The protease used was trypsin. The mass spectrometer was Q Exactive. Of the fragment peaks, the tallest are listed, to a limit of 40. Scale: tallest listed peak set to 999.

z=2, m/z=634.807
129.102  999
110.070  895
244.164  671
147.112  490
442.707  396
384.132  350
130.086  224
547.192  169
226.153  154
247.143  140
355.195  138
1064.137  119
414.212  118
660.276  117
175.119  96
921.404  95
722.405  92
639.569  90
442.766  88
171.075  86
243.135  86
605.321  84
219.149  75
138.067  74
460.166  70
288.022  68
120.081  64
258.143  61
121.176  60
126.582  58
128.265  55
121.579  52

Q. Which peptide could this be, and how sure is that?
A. DMHYIHVEPK, very strong

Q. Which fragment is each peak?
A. 147.112: y1 | 244.164: y2 | 722.405: y6 | 384.132: b3 | 547.192: b4 | 660.276: b5 | 129.102: y1-H2O | 130.086: y1-NH3 | 226.153: y2-H2O | 355.195: y3-H2O | 414.212: internal HYI | 110.070: imm(H)